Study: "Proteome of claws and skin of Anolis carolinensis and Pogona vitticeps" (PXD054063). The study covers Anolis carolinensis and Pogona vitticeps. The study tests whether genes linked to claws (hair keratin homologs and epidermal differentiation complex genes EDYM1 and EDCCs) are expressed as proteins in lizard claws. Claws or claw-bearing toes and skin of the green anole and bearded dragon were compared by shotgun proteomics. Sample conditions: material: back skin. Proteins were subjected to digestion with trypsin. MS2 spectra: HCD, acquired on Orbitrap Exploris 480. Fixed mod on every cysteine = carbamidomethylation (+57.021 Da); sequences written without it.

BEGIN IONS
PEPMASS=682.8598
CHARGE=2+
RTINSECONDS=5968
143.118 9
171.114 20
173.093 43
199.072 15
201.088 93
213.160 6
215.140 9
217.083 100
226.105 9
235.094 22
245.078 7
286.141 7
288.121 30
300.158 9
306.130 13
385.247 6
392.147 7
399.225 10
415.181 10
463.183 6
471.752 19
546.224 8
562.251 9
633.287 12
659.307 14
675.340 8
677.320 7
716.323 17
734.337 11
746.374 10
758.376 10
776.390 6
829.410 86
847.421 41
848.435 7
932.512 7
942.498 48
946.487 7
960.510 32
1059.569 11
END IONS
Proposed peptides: {"IGIDEFATLVAES": "good"}
Chemical formula: C61H97N13O22 | Calculated mass: 1363.6871 Da | Precursor mass error: +13.1 ppm | Protein match: Parvalbumin (PVALB, A0A6J0T480) | Protein positions: 98-110 | Neutral mass: 1363.705 Da
Annotated peaks: 217.08: y(2)-H2O, 201.09: int(AE), 829.41: b(8)-H2O, 942.50: b(9)-H2O, 173.09: int(AT), 847.42: b(8), 960.51: b(9), 288.12: y(3)-H2O, 235.09: y(2), 171.11: b(2), 306.13: y(3), 1059.57: b(10), 399.23: b(4), 415.18: int(GIDE), 746.37: b(7), 143.12: a(2), 300.16: int(VAE), 215.14: int(TL), 675.34: b(6), 392.15: int(DEF), 286.14: int(GID), 245.08: int(DE), 932.51: a(9), 463.18: int(DEFA), 385.25: int(ATLV), 213.16: int(LV)